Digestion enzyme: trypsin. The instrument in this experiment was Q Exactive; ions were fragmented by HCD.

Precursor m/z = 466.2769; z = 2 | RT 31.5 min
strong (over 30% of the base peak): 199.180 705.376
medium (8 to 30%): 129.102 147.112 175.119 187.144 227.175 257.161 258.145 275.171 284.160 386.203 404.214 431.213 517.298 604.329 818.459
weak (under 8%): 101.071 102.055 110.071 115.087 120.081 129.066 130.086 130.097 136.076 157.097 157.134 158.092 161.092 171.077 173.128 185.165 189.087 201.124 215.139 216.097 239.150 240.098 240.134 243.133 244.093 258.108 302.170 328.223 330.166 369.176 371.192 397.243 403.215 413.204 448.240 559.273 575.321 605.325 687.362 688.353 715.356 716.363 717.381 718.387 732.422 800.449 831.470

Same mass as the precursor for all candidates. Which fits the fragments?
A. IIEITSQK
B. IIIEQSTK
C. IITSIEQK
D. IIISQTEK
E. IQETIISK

Select C (IITSIEQK).

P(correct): 0.99
Peaks accounted for: imm. Q = 101.071, imm. E = 102.055, y1-H2O = 129.102, y1-NH3 = 130.086, y1 = 147.112, int. TS-CO = 161.092, int. TS-H2O = 171.077, int. SI-CO = 173.128, int. IT-CO = 187.144, int. TS = 189.087, a2 = 199.180, int. SI = 201.124, int. IT = 215.139, b2 = 227.175, int. EQ-H2O = 240.098, int. IE = 243.133, y2-H2O = 257.161, int. EQ = 258.108, y2-NH3 = 258.145, y2 = 275.171, int. ITS-H2O = 284.160, int. ITS = 302.170, b3 = 328.223, int. SIE = 330.166, int. IEQ = 371.192, y3-H2O = 386.203, b4-H2O = 397.243, y3 = 404.214, int. TSIE = 431.213, y4 = 517.298, y5 = 604.329, y6-H2O = 687.362, y6-NH3 = 688.353, y6 = 705.376, y7-H2O = 800.449, y7 = 818.459